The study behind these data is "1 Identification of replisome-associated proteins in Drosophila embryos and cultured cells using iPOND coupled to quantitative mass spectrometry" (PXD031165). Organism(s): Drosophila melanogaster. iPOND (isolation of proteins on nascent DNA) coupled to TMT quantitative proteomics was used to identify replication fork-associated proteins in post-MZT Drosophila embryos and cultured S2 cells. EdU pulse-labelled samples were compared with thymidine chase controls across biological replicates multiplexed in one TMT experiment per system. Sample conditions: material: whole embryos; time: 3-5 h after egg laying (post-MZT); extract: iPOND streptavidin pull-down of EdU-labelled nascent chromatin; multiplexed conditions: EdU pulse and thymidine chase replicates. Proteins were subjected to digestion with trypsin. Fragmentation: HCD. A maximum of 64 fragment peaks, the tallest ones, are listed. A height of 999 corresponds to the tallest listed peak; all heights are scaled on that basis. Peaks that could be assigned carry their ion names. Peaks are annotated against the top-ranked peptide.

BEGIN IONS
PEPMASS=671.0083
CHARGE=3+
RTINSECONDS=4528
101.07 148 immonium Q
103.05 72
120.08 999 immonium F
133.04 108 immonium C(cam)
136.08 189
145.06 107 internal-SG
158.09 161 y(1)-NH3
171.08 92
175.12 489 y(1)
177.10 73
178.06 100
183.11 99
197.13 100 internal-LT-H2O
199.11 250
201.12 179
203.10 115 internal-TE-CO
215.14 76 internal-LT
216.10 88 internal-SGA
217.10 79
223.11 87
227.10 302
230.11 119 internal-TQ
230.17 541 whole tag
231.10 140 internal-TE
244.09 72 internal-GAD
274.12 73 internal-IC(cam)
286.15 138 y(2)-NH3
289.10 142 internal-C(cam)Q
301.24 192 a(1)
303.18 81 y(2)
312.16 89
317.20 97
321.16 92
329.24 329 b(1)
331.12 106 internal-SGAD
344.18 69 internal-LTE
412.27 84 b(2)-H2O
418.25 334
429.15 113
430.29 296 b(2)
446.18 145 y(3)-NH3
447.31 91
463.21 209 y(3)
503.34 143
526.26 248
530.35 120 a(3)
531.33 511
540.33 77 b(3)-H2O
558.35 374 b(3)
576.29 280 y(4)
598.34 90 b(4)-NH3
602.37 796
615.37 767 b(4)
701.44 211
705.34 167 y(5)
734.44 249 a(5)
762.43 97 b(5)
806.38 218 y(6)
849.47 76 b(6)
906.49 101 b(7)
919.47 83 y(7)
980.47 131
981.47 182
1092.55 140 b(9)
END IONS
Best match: (tmt)-VTQGFSGADLTEIC(cam)QR (prob. 99%)
Mods: a TMT 6/10/11-plex tag on the N-terminus and carbamidomethylation on C14
Formula: C82[13C]4H140N23[15N]O29S
Calculated monoisotopic mass: 2010.0043 Da
Precursor error: -0.6 ppm
Intensity explained: 64%
Cleavages seen: 14 of 15
Measured neutral mass: 2010.003 Da
Stretches of unproven order: A8-D9